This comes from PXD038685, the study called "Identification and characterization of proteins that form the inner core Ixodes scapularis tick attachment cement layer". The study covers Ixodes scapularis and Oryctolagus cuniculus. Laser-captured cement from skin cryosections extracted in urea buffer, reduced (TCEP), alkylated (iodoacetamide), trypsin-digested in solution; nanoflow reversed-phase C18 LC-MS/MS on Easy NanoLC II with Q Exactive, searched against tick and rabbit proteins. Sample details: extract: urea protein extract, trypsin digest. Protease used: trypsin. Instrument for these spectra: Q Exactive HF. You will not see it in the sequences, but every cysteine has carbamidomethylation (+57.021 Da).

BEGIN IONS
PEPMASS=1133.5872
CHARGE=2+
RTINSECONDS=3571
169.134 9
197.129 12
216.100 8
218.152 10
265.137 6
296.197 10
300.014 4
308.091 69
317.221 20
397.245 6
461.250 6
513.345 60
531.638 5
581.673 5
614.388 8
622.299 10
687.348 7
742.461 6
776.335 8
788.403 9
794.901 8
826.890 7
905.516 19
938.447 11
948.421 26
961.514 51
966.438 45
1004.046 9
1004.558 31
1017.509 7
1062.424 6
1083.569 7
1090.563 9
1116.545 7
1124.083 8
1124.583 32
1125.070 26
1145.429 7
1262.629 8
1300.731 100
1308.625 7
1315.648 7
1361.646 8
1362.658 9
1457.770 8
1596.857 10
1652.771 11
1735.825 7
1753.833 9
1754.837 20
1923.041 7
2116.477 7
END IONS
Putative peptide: TNEPGTAASHPAGAVYQTPVVAK, probability 90%
PTMs: none; Molecular formula: C99H156N28O33; Monoisotopic mass: 2265.1390 Da; Precursor error: +9.2 ppm; Explained intensity: 63%; From protein: Cuticle protein, putative (IscW_ISCW016307, B7P5Q2); Taxon: Ixodes scapularis; Order not fixed by the main ion series: T1-N2, P4-H10, P11-V15, P19-V20, A22-K23
Peak labels: 1300.731: y13 | 513.345: y5 | 961.514: y20²⁺ | 966.438: b10 | 1124.583: prec-H2O²⁺ | 1125.070: prec-NH3²⁺ | 948.421: b10-H2O | 317.221: y3 | 905.516: y8 | 197.129: PV internal | 1652.771: b17 | 218.152: y2 | 296.197: PVV internal | 169.134: PV-CO internal | 1362.658: b15+i | 1753.833: b18 | 614.388: y6 | 216.100: b2 | 1361.646: b15 | 1735.825: b18-H2O | 1017.509: y21-NH3²⁺ | 826.890: b17²⁺ | 397.245: TPVV internal | 742.461: y7